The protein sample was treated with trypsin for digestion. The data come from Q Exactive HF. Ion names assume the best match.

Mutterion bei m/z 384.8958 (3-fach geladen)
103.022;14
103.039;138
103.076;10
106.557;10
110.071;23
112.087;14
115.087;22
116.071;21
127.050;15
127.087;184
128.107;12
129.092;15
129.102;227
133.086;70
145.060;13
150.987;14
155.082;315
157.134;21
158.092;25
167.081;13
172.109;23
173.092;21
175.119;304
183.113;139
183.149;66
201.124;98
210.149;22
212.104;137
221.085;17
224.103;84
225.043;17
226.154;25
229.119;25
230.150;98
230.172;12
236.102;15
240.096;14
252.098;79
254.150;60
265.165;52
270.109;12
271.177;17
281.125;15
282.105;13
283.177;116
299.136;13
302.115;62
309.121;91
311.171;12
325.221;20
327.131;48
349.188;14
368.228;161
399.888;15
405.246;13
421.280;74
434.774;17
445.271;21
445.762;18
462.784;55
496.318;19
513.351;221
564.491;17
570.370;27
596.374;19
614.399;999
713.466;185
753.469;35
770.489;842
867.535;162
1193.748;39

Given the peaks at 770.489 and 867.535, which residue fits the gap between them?
Spacing 97.046 -> proline (P), residue mass 97.053.

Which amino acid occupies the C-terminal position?
Arginine [R].

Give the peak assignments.
y5	614.399
y7	770.489
GP internal	155.082
y1	175.119
y4	513.351
y6	713.466
GP-CO internal	127.087
y8	867.535
y3-NH3	368.228
GPG internal	212.104
a2	201.124
TK internal	230.150
PGV internal	254.150
y9^2	462.784
DGPG internal	327.131
y7-NH3	753.469
y1-NH3	158.092
b2	229.119
KP internal	226.154
y2-NH3	271.177
immonium R-NH3	112.087
DGP internal	270.109
GPGV internal	311.171

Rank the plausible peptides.
LDGPGVTKPLR
Reliability: firm

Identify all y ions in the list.
y1, y4, y5, y6, y7, y8 and y9.